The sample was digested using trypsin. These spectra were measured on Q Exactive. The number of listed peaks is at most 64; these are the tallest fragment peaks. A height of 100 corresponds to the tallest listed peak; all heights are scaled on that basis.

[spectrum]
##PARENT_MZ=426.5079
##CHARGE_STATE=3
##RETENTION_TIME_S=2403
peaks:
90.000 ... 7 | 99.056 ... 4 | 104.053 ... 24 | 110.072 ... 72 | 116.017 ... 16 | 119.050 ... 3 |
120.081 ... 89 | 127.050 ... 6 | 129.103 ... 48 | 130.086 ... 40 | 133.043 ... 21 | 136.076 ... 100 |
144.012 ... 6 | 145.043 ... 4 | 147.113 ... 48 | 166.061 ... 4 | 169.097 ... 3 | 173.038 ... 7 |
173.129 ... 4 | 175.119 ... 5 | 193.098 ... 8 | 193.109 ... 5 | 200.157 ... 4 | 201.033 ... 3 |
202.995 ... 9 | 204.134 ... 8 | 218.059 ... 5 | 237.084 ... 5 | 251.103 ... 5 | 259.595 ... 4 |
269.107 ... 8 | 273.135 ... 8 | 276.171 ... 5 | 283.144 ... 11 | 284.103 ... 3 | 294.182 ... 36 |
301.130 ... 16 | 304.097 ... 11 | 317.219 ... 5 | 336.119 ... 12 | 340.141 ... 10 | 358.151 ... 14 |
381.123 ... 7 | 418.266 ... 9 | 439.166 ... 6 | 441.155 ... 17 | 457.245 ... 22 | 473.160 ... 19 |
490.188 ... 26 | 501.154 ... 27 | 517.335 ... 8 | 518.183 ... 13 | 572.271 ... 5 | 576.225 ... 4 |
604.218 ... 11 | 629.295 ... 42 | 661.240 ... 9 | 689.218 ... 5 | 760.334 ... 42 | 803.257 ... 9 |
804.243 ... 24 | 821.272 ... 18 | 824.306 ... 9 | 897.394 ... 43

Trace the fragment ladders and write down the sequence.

Precursor at m/z 426.5079 and 3+, hence neutral mass 1276.502 Da.

y ions read from the C-terminal end; the starting point is water plus a proton (19.018):
y1 147.113: +128.095 = K
y2 294.182: +147.069 = F
y3 457.245: +163.063 = Y
y4 572.271: +115.026 = D
y5 629.295: +57.024 = G
y6 760.334: +131.039 = M
y7 897.394: +137.060 = H
Remainder from the last y ion to MH+: 380.12 = a gap of unknown composition

Reading from the N-terminal end, the b series starts at a proton (1.007):
b2 218.059: +217.052 = a gap consistent with C(+57.02) + G
b3 381.123: +163.064 = Y
b4 518.183: +137.060 = H
b ion 821.272: +303.089 = a gap of unknown composition
What remains between the final b ion and the whole peptide (MH+, less water)? 438.23 = a gap of unknown composition

That gives [217.052 Da]YHMGDYFK; these steps do not settle the rest.

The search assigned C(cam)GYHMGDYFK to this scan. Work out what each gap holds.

C(cam)G accounts for the 217.052 gap (calc. 217.052).
Calculated mass 1276.501 Da; observed 1276.502 Da.

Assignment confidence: almost certain, 99%
What each peak is: {"Imm-Y": 136.08, "Imm-F": 120.08, "Imm-H": 110.07, "y1+": 147.11, "y1-H2O+": 129.10, "y7+": 897.39, "y5+": 629.30, "y6+": 760.33, "y1-NH3+": 130.09, "y2+": 294.18, "a4+": 490.19, "Imm-M": 104.05, "y3+": 457.25, "a1+": 133.04, "b7+": 821.27, "int. HMGD": 441.16, "int. YH": 301.13, "int. GYH": 358.15, "b4+": 518.18, "int. GDY": 336.12, "int. MGD": 304.10, "b7-H2O+": 803.26, "int. HM": 269.11, "int. YH-CO": 273.14, "b3+": 381.12, "y4+": 572.27, "y2-H2O+": 276.17, "b2+": 218.06, "b4++": 259.60}